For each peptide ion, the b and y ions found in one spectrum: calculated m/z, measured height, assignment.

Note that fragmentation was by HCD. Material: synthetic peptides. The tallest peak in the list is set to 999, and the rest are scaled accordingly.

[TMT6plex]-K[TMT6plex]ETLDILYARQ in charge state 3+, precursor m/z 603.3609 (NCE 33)
	147.08 (80) <y1>
	294.22 (80) <b1++>
	303.18 (10) <y2>
	358.74 (210) <b2++>
	374.21 (20) <y3>
	409.26 (180) <b3++>
	465.80 (90) <b4++>
	523.32 (999) <b5++>
	537.28 (100) <y4>
	579.86 (370) <b6++>
	636.40 (440) <b7++>
	650.36 (130) <y5>
	717.93 (140) <b8++>
	753.45 (100) <b9++>
	763.45 (320) <y6>
	878.47 (90) <y7>
	991.56 (40) <y8>
	1045.63 (20) <b5>
	1092.60 (50) <y9>
	1221.65 (20) <y10>

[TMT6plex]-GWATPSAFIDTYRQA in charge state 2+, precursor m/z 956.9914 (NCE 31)
	218.11 (50) <y2>
	287.19 (290) <b1>
	374.21 (40) <y3>
	473.27 (400) <b2>
	537.28 (60) <y4>
	544.31 (569) <b3>
	638.33 (999) <y5>
	645.36 (899) <b4>
	685.34 (10) <y12++>
	753.35 (90) <y6>
	829.44 (80) <b6>
	848.44 (330) <b13++>
	866.44 (60) <y7>
	900.48 (180) <b7>
	912.47 (160) <b14++>
	1013.51 (80) <y8>
	1047.55 (160) <b8>
	1084.54 (40) <y9>
	1160.63 (90) <b9>
	1171.57 (40) <y10>
	1268.63 (589) <y11>
	1275.66 (340) <b10>
	1369.67 (150) <y12>
	1376.70 (20) <b11>
	1440.71 (160) <y13>
	1539.77 (10) <b12>
	1626.79 (40) <y14>

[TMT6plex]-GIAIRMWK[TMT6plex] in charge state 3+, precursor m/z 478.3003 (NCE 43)
	287.19 (210) <b1>
	370.75 (260) <b5++>
	376.28 (629) <y1>
	400.28 (490) <b2>
	425.25 (30) <y4++>
	436.27 (30) <b6++>
	471.31 (999) <b3>
	481.79 (30) <y5++>
	517.31 (70) <y6++>
	529.31 (30) <b7++>
	562.36 (500) <y2>
	573.85 (30) <y7++>
	584.40 (230) <b4>
	693.40 (240) <y3>
	849.50 (20) <y4>

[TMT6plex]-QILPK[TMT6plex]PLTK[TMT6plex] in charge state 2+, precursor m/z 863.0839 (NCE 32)
	358.23 (400) <b1>
	376.28 (719) <y1>
	471.31 (649) <b2>
	477.32 (120) <y2>
	519.86 (110) <b5++>
	571.39 (599) <y6++>
	584.40 (889) <b3>
	627.93 (250) <y7++>
	684.47 (90) <y8++>
	687.46 (559) <y4>
	1038.71 (220) <b5>
	1044.72 (80) <y5>
	1141.77 (999) <y6>
	1254.85 (170) <y7>
	1367.94 (110) <y8>

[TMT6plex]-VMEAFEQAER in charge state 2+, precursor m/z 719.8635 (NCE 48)
	175.12 (999) <y1>
	304.16 (110) <y2>
	329.24 (669) <b1>
	375.20 (100) <y3>
	460.28 (260) <b2>
	503.26 (140) <y4>
	589.32 (569) <b3>
	660.36 (410) <b4>
	807.43 (110) <b5>
	850.41 (60) <y7>
	936.47 (50) <b6>
	979.45 (10) <y8>
	1110.49 (20) <y9>

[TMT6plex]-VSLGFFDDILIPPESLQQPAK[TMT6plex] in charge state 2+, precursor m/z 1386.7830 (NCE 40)
	329.24 (290) <b1>
	376.28 (320) <y1>
	416.27 (290) <b2>
	447.31 (50) <y2>
	529.35 (200) <b3>
	544.37 (949) <y3>
	586.38 (240) <b4>
	672.42 (170) <y4>
	733.44 (290) <b5>
	800.48 (130) <y5>
	880.51 (160) <b6>
	913.57 (40) <y6>
	995.54 (330) <b7>
	1000.60 (100) <y7>
	1110.57 (999) <b8>
	1223.65 (470) <b9>
	1226.69 (200) <y9>
	1323.75 (879) <y10>
	1336.73 (709) <b10>
	1449.82 (160) <b11>

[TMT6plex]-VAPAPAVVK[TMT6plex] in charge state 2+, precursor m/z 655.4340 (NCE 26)
	329.24 (509) <b1>
	371.75 (50) <y5++>
	376.28 (210) <y1>
	400.28 (999) <b2>
	455.80 (30) <y7++>
	475.34 (110) <y2>
	491.32 (170) <y8++>
	568.37 (240) <b4>
	574.41 (50) <y3>
	645.45 (20) <y4>
	736.46 (40) <b6>
	742.50 (280) <y5>
	813.54 (50) <y6>
	910.59 (829) <y7>
	934.59 (100) <b8>
	981.63 (400) <y8>

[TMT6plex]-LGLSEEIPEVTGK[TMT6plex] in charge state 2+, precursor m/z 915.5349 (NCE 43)
	343.25 (519) <b1>
	376.28 (260) <y1>
	400.28 (669) <b2>
	433.30 (420) <y2>
	513.36 (400) <b3>
	534.34 (450) <y3>
	600.39 (290) <b4>
	633.41 (240) <y4>
	729.43 (529) <b5>
	762.46 (60) <y5>
	858.48 (999) <b6>
	859.51 (899) <y6>
	971.56 (230) <b7>
	972.59 (110) <y7>
	1101.64 (20) <y8>
	1197.66 (50) <b9>
	1230.68 (10) <y9>
	1296.72 (10) <b10>
	1317.71 (20) <y10>
	1487.82 (20) <y12>

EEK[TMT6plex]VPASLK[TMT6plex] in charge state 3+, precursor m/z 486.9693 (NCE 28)
	245.18 (10) <y2++>
	259.09 (40) <b2>
	308.68 (150) <b3++>
	358.21 (60) <b4++>
	372.74 (999) <y5++>
	376.28 (410) <y1>
	406.74 (70) <b5++>
	422.28 (20) <y6++>
	442.26 (60) <b6++>
	485.77 (30) <b7++>
	489.36 (240) <y2>
	576.39 (549) <y3>
	600.91 (50) <y7++>
	616.35 (490) <b3>
	647.43 (240) <y4>
	715.42 (430) <b4>
	744.48 (809) <y5>

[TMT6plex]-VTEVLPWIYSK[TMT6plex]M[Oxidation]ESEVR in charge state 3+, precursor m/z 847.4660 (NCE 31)
	175.12 (445) <y1>
	274.19 (951) <y2>
	329.24 (578) <b1>
	430.29 (120) <b2>
	490.26 (229) <y4>
	559.33 (253) <b3>
	658.40 (505) <b4>
	687.35 (120) <y9++>
	743.89 (72) <y10++>
	771.48 (999) <b5>
	885.46 (349) <y12++>
	888.03 (144) <b11++>
	942.00 (84) <y13++>
	961.55 (60) <b12++>
	991.53 (84) <y14++>
	1026.07 (132) <b13++>
	1054.61 (253) <b7>
	1106.58 (433) <y16++>
	1134.11 (433) <b15++>
	1167.70 (108) <b8>
	1183.64 (217) <b16++>
	1210.63 (96) <y8>
	1373.69 (108) <y9>